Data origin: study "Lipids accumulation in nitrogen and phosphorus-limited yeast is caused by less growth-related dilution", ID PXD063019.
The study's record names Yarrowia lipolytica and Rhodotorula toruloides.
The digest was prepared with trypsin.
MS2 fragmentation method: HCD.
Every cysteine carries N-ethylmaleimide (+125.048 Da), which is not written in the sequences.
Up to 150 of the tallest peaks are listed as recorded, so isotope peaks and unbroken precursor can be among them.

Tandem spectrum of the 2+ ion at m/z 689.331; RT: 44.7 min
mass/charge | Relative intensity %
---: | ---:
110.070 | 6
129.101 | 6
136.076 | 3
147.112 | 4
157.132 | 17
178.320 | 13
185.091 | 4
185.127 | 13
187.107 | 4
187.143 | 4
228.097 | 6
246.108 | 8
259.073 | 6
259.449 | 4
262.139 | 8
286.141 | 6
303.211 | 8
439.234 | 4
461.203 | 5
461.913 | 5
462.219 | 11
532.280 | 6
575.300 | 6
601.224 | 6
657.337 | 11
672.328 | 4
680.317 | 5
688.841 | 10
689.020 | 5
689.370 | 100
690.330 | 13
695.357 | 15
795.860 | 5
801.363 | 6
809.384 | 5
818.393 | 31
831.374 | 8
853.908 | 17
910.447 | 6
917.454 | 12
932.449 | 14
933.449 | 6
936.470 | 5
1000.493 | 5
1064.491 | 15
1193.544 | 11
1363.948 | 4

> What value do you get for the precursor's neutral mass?
M = (m/z − 1.00728) × 2 = 1376.647 Da.

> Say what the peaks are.
129.101: y1-H2O, 147.112: y1, 157.132: a2, 185.127: b2, 262.139: y2, 461.203: b4, 462.219: y4, 575.300: y5, 672.328: y6-H2O, 680.317: parent-H2O²⁺, 801.363: y7-NH3, 818.393: y7, 917.454: y8, 1000.493: y9-CH4SO, 1064.491: y9, 1193.544: y10

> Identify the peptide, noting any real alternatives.
ALEM[+15.9949]VQDIAEDK (confident)

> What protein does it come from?
Hsp90 protein-domain containing protein (AAT19DRAFT_11492, A0A2S9ZWY4, Rhodotorula toruloides), residues 487 to 498 (other genes whose proteins hold it: 1).

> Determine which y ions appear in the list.
y1, y2, y4, y5, y7, y8, y9 and y10.

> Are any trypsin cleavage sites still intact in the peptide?
Zero missed sites.

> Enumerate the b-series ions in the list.
b2 and b4.